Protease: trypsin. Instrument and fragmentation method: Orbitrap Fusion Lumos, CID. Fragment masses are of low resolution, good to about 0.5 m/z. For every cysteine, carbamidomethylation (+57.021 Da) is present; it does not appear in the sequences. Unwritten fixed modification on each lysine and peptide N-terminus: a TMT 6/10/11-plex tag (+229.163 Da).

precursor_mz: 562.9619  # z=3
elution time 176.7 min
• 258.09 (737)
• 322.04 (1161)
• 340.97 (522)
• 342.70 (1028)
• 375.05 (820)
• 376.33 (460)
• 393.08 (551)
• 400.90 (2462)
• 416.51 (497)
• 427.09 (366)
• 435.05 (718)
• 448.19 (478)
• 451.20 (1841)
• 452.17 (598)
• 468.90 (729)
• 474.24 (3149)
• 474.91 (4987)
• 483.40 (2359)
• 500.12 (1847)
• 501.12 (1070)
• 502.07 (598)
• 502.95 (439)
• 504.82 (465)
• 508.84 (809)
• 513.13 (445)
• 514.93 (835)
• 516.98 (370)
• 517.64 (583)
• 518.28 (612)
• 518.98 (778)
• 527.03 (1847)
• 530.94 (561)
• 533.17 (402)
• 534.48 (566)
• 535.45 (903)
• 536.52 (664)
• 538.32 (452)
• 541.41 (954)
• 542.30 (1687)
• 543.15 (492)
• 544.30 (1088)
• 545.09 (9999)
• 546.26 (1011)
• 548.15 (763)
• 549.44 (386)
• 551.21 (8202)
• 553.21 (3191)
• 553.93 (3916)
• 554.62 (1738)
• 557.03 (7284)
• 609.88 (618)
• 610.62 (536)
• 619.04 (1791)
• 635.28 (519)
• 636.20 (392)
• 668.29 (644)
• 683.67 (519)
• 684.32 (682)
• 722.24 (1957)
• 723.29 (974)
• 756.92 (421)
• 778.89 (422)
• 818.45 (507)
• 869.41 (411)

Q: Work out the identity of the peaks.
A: 322.04 [y2 +M(+15.99)R], 451.20 [y3 +E], 635.28 [y5 +AL], 722.24 [y6 +S], 869.41 [y7 +M(+15.99)], 508.84 [y8 2+ +F], 513.13 [b3 +ALV], 818.45 [b6 +GTF], 483.40 [b7 2+ +M(+15.99)], 527.03 [b8 2+ +S], 619.04 [b10 2+ +AL], 400.90 [b6-H2O 2+], 474.24 [b7-H2O 2+], 553.21 [b9-H2O 2+], 542.30 [a4], 557.03 [precursor-H2O 3+], 452.17 [y3 M+1], 723.29 [y6 M+1]

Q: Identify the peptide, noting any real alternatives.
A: ALVGTFM(+15.99)SALEM(+15.99)R
Probability: 0.99
Other possibilities: none close

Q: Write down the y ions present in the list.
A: y2, y3, y5, y6, y7 and y8.

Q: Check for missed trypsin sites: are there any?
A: No, none.

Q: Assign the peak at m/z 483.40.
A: The peak at m/z 483.40 is assigned to b7 2+, which represents the first 7 residues (ALVGTFM), charge 2+.

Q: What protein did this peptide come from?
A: Triokinase/FMN cyclase (Tkfc, Q4KLZ6), residues 298 to 310.